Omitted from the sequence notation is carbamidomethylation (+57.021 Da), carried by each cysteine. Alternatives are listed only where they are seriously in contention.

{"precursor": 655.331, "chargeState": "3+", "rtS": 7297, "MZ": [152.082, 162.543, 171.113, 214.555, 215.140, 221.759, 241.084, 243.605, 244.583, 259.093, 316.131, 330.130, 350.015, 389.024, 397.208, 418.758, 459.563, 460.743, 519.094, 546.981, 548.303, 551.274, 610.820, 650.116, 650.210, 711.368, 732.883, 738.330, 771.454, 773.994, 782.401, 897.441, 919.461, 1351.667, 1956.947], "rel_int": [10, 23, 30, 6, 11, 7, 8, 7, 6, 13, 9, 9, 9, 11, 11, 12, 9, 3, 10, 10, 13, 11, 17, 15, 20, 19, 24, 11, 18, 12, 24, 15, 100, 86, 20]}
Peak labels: 548.303 [y5]; 711.368 [y6 +Y]; 782.401 [y7 +A]; 919.461 [y8 +H]; 610.820 [y11^2 +TTV]; 1351.667 [y12 +M]; 732.883 [y13^2 +L]; 897.441 [y16^2 +EEA]; 171.113 [b2 +GI]; 241.084 [internal-EE-H2O]; 259.093 [internal-EE]; 330.130 [internal-EEA]
First choice: GIEEALMTTVHAYTATQK, 90%
PTMs: none
Calculated mass: 1962.9721 Da
Backbone bonds with an ion: 8 of 17
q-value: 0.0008
Neutral mass: 1962.971 Da
Specificity: one end was not made by the enzyme

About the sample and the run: Taxonomy: Carassius carassius. Recorded for this sample: material: brain; extract: phosphopeptides (TiO2 enrichment). For digestion, trypsin was used. MS/MS acquired on Q Exactive.